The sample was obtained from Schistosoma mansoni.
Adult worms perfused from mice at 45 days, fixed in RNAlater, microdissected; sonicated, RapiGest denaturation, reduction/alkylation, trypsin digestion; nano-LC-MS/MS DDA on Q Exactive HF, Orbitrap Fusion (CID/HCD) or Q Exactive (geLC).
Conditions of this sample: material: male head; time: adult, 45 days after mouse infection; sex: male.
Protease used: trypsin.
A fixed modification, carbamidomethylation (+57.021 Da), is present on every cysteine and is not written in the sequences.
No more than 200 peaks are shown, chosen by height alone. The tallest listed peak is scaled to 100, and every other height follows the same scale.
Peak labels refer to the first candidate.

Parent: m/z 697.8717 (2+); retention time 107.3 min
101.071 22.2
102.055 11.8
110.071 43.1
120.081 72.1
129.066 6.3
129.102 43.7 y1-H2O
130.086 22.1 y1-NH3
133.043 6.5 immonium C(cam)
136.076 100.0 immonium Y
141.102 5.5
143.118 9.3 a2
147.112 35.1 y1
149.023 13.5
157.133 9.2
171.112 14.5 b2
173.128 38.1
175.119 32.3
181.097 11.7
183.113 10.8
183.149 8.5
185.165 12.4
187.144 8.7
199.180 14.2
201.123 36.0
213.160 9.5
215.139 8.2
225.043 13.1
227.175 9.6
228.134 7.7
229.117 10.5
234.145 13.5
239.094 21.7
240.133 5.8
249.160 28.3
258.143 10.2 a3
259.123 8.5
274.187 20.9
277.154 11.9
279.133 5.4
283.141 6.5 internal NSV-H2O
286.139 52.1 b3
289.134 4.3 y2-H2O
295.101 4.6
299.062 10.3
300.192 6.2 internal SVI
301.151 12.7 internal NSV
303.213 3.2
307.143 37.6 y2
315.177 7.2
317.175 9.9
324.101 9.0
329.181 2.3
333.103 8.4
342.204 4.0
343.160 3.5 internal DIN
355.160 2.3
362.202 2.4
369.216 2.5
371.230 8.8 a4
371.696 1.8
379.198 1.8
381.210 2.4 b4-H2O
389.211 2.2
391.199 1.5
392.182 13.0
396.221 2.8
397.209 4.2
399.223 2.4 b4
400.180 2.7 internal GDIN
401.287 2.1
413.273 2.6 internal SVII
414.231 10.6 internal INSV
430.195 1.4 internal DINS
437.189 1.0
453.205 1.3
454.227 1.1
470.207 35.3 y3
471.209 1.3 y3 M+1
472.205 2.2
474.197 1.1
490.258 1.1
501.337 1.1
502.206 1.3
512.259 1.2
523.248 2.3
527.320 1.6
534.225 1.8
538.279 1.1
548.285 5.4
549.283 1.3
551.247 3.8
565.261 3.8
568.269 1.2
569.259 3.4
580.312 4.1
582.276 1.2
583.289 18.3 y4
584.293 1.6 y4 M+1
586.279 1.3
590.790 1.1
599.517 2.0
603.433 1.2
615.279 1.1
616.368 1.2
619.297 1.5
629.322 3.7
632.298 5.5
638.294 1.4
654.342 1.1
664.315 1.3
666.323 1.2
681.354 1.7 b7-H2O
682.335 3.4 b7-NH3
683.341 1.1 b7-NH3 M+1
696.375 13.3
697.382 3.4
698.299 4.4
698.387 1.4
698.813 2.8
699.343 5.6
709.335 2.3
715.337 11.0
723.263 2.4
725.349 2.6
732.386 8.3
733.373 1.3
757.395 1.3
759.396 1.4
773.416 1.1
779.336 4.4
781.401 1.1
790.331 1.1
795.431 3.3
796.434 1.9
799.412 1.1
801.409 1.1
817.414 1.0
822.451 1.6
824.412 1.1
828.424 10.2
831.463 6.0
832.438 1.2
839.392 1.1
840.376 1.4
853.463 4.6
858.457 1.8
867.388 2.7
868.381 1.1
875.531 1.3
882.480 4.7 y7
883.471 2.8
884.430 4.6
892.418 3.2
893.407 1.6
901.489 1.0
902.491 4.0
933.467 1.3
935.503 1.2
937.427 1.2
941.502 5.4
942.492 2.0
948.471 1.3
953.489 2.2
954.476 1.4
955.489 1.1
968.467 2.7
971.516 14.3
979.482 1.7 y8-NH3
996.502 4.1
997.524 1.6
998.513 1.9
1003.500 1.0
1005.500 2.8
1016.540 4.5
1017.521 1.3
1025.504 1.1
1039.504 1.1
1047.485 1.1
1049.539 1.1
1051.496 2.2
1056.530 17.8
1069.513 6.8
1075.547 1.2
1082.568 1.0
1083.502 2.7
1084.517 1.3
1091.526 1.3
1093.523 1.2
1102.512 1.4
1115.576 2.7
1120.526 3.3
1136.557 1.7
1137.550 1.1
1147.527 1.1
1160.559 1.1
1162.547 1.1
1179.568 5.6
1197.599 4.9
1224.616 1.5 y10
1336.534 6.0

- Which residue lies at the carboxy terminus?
  K, lysine.

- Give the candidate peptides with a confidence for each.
  IGDINSVIIYCK
P(correct): 0.99
Probable co-eluting peptide: YLDLLM(+15.99)NEDVR [z=2] - 175.119 [y1], 274.187 [y2], 277.154 [b2], 389.211 [y3], 392.182 [b3], 632.298 [y5], 779.336 [y6], 892.418 [y7], 1005.500 [y8], 1120.526 [y9]